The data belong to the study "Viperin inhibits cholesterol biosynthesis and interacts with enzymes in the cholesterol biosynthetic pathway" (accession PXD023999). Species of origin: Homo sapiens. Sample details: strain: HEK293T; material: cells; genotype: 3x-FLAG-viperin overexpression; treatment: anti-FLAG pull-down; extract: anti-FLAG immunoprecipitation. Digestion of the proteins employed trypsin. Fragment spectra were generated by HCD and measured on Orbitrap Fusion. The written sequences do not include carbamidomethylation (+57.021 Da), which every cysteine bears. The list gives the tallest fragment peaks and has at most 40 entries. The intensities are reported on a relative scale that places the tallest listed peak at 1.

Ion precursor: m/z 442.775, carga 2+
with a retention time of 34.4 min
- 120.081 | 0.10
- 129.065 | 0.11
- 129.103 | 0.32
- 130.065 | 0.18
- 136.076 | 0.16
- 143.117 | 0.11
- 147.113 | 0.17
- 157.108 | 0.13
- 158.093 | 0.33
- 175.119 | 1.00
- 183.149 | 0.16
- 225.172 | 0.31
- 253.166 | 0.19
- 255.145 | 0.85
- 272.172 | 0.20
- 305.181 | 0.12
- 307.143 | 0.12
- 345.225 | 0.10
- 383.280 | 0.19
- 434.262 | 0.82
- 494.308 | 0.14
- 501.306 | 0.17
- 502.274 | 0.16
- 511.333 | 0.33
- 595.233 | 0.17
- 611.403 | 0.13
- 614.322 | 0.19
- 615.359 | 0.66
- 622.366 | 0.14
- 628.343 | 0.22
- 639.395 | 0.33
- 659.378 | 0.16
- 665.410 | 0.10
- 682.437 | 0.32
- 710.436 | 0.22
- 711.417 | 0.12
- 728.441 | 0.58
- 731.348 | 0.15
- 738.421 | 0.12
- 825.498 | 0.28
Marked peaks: 157.108 (y1-H2O+) | 158.093 (y1-NH3+) | 175.119 (y1+) | 253.166 (b2-NH3+) | 383.280 (b3+) | 434.262 (precursor-NH3++) | 494.308 (b4-NH3+) | 502.274 (y4+) | 511.333 (b4+) | 611.403 (a5+) | 615.359 (y5+) | 622.366 (b5-NH3+) | 639.395 (b5+) | 682.437 (a6+) | 710.436 (b6+) | 711.417 (y6-NH3+) | 728.441 (y6+)
Likeliest peptide: RILQQAR
Match probability: 0.99
Modifications: none
Molecular formula: C37H69N15O10
Calculated monoisotopic mass: 883.5352 Da
Matched intensity: 56%
Bonds covered: 6 of 6